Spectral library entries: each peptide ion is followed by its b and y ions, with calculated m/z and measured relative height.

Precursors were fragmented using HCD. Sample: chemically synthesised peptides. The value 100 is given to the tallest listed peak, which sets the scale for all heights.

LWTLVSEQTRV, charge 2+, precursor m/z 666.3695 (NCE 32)
118.09	2	y1
274.19	2	y2
300.17	35	b2
375.24	5	y3
401.22	19	b3
503.29	8	y4
514.30	3	b4
632.34	11	y5
719.37	80	y6
818.44	63	y7
931.52	37	y8
1032.57	100	y9

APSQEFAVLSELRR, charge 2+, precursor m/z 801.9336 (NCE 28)
169.10	9	b2
175.12	76	y1
256.13	7	b3
331.22	4	y2
384.19	8	b4
444.30	26	y3
513.23	27	b5
545.82	30	y9++
573.35	4	y4
610.34	4	y10++
660.30	11	b6
674.37	20	y11++
714.88	3	b13++
717.89	100	y12++
731.34	12	b7
766.41	43	y13++
773.46	15	y6
830.40	17	b8
872.53	10	y7
943.57	16	y8
1090.64	18	y9
1159.56	4	b11
1219.68	7	y10
1428.75	30	b13

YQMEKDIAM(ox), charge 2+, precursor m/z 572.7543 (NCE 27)
166.05	43	y1
237.09	20	y2
292.13	56	b2
350.17	1	y3
398.17	3	b6++
423.17	3	b3
465.20	3	y4
490.23	2	b8++
491.22	3	y8++
552.21	2	b4
593.30	10	y5
722.34	19	y6
795.33	7	b6
853.38	100	y7
908.42	9	b7
979.46	12	b8
981.44	4	y8

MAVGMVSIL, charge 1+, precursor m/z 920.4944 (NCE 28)
203.08	10	b2
245.19	4	y2
302.15	12	b3
332.22	6	y3
359.17	49	b4
431.29	4	y4
490.22	100	b5
589.28	49	b6
676.32	27	b7
789.40	9	b8

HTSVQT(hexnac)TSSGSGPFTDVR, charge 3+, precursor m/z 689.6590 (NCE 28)
175.12	11	y1
239.11	69	b2
274.19	100	y2
326.15	11	b3
367.70	9	y6++
389.21	8	y3
396.21	7	y7++
425.21	19	b4
490.26	10	y4
553.27	26	b5
637.33	10	y5
734.38	27	y6
791.40	27	y7
878.44	16	y8
914.93	20	y16++
935.46	34	y9
1022.49	20	y10
1109.52	21	y11
1210.57	17	y12

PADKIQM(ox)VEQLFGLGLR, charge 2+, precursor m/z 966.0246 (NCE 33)
169.10	14	b2
175.12	21	y1
284.12	62	b3
288.20	4	y2
345.22	30	y3
412.22	100	b4
458.31	7	y4
515.33	44	y5
525.30	81	b5
653.36	32	b6
662.40	38	y6
775.48	29	y7
800.40	11	b7
824.47	15	y14++
881.98	12	y15++
899.47	11	b8
903.54	38	y8
917.50	7	y16++
1028.51	5	b9
1032.58	73	y9
1131.65	51	y10
1156.57	1	b10
1269.65	1	b11
1278.69	23	y11
1406.75	41	y12
1416.72	4	b12
1519.83	15	y13

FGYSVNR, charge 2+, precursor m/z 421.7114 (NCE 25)
175.12	5	y1
205.10	31	b2
289.16	8	y2
319.67	12	y5++
368.16	4	b3
388.23	18	y3
455.19	1	b4
475.26	76	y4
638.33	67	y5
695.35	100	y6

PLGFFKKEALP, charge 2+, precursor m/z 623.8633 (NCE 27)
211.14	33	b2
268.17	22	b3
415.23	11	b4
518.79	56	y9++
575.34	44	y10++
685.42	22	y6
832.49	33	y7
979.56	11	y8
1036.58	100	y9
1149.67	11	y10

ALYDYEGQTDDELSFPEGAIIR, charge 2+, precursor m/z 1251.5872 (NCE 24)
175.12	11	y1
185.13	3	b2
288.20	12	y2
348.19	1	b3
401.29	11	y3
463.22	7	b4
472.32	3	y4
529.35	9	y5
626.28	6	b5
658.39	1	y6
755.32	7	b6
755.44	100	y7
812.35	3	b7
902.51	23	y8
940.40	8	b8
989.54	29	y9
1020.48	1	y18++
1041.45	3	b9
1102.63	7	y10
1156.48	1	b10
1231.67	4	y11
1271.51	3	b11
1346.70	4	y12
1400.55	4	b12
1461.72	6	y13
1513.63	4	b13
1562.77	8	y14
1747.85	8	y16

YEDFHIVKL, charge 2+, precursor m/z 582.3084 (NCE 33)
132.10	23	y1
260.20	100	y2
293.11	49	b2
305.21	7	y5++
346.64	6	b5++
359.27	16	y3
378.74	4	y6++
403.18	6	b6++
408.14	37	b3
436.26	7	y7++
472.35	20	y4
500.78	9	y8++
609.41	26	y5
692.27	93	b5
756.48	20	y6
805.35	79	b6
871.50	47	y7
904.42	38	b7
1000.55	37	y8

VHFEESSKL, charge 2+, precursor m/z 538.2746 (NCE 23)
132.10	4	y1
237.13	64	b2
260.20	4	y2
347.23	2	y3
384.20	11	b3
408.68	2	b7++
434.26	6	y4
472.73	15	b8++
488.74	59	y8++
513.25	6	b4
563.30	5	y5
642.29	6	b5
692.35	14	y6
729.32	7	b6
816.35	19	b7
839.41	100	y7
944.45	7	b8
976.47	2	y8

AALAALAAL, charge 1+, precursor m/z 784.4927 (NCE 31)
143.08	4	b2
203.14	5	y2
256.17	44	b3
274.18	3	y3
327.20	65	b4
387.26	3	y4
398.24	100	b5
511.32	48	b6
582.36	31	b7
653.40	8	b8